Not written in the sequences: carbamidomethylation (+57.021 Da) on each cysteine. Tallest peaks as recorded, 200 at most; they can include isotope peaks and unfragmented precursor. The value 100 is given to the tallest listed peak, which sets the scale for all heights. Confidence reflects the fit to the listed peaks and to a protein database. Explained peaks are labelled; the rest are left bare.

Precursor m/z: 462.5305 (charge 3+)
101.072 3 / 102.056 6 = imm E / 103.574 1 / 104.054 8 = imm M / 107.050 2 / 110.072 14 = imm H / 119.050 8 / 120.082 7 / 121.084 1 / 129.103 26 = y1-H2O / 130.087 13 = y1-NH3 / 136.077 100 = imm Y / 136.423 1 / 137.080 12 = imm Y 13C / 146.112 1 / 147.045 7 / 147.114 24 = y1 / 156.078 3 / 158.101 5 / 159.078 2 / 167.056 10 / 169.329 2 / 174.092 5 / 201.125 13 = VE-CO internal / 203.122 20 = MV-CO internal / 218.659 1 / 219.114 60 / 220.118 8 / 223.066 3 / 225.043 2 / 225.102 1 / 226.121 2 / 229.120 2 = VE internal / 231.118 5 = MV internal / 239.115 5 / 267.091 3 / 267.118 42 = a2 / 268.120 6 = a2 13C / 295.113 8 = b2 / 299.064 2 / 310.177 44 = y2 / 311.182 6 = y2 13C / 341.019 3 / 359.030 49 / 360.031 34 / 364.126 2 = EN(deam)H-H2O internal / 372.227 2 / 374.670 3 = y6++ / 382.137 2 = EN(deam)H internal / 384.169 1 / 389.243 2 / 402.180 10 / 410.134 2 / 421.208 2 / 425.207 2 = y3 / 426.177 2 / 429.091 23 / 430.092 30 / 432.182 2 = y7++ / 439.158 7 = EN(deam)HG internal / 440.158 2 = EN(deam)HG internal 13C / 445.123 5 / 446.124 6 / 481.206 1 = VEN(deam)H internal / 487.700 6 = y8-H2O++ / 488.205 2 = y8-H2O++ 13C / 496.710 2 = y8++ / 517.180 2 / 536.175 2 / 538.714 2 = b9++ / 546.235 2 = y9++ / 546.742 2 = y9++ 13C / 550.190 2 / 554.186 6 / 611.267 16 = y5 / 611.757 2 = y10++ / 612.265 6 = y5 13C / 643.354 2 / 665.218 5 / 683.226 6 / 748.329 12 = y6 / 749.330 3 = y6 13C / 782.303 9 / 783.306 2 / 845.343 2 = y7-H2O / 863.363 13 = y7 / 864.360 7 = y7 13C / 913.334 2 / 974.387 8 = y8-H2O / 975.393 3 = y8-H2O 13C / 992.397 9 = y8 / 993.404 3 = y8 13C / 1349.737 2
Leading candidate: YMVEN(deam)HGEDYK
Chance of being right: 99%
Modified residues: deamidation on N5; Calculated monoisotopic mass: 1384.5605 Da; Bond coverage: 9 of 10; Source protein: Nucleolar protein 16 (NOP16, Q9Y3C1); Species: Homo sapiens; Measured neutral mass: 1384.570 Da; Residues the ladder does not order: G7-E8

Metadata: Sample organism: Homo sapiens. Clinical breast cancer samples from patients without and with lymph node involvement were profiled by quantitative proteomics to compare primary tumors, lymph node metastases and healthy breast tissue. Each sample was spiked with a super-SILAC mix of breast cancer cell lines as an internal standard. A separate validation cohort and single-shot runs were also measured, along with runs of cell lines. Sample conditions: strain: HMEC; material: cell line. Peptides were produced with trypsin as the protease. Fragmentation mode: HCD.